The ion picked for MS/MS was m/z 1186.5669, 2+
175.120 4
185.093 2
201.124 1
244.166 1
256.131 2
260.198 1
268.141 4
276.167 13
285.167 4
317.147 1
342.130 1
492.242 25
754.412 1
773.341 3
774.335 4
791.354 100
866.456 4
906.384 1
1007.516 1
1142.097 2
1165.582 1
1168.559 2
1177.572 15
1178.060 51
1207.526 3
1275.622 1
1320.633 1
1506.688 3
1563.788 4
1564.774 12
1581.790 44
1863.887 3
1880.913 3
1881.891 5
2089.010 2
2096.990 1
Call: QRPGQGLEWIGMIDPSDSETR - 90%
Modified residues: none
Molecular formula: C100H158N30O35S
Mass error: -1.4 ppm
Explained intensity: 93%
Bond coverage: 9 of 20
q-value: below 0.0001
Order taken from the database: Q1-R2, P3-E8, G11-I13, P15-D17, S18-E19
Peaks accounted for:
175.120 4 y1
185.093 2 internal-PS
201.124 1 none
244.166 1 none
256.131 2 none
260.198 1 none
268.141 4 b2-NH3
276.167 13 y2
285.167 4 b2
317.147 1 none
342.130 1 none
492.242 25 y4
754.412 1 none
773.341 3 y7-H2O
774.335 4 y7-NH3
791.354 100 y7
866.456 4 b8
906.384 1 y8
1007.516 1 none
1142.097 2 none
1165.582 1 none
1168.559 2 none
1177.572 15 precursor-H2O^2+
1178.060 51 precursor-NH3^2+
1207.526 3 y11
1275.622 1 none
1320.633 1 y12
1506.688 3 y13
1563.788 4 b14-H2O
1564.774 12 b14-NH3
1581.790 44 b14
1863.887 3 b17-NH3
1880.913 3 b17
1881.891 5 none
2089.010 2 none
2096.990 1 b19

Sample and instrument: Protease used: trypsin. Recorded with HCD fragmentation (instrument: Q Exactive HF).